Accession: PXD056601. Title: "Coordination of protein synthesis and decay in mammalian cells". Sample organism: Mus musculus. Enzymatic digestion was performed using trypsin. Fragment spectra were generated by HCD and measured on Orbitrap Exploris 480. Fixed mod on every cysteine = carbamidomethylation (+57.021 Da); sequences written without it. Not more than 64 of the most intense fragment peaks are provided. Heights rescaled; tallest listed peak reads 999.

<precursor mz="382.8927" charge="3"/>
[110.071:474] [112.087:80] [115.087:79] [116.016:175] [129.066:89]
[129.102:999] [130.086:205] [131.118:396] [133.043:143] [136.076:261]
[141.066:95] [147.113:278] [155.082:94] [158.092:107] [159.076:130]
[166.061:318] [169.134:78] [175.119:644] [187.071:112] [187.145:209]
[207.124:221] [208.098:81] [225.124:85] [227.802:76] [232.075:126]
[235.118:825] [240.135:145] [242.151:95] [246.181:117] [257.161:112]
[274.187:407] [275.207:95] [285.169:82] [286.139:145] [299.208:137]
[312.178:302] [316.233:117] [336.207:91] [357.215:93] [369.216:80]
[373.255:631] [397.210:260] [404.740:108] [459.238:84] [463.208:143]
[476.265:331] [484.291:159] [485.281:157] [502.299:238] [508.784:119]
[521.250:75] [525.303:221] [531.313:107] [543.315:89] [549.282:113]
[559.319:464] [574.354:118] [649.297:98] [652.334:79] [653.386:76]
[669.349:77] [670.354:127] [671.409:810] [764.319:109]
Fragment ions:
  129.10 y1-H2O
  671.41 y6
  110.07 immonium H
  476.27 b4
  147.11 y1
  397.21 internal-PGLE
  525.30 internal-PGLEK
  130.09 y1-NH3
  508.78 y9-NH3 2+
  574.35 y5
  404.74 y7 2+
  275.21 y2
  242.15 b2
  336.21 y6 2+
  225.12 b2-NH3
  459.24 b4-NH3
  653.39 y6-H2O
Leading candidate: LQPHPGLEKK
Estimated confidence: very strong
Runners-up: -
Modifications: none | Theoretical neutral mass: 1145.6557 Da | Explained intensity: 34% | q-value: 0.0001 | Order not shown by the fragments: L1-Q2, G6-E8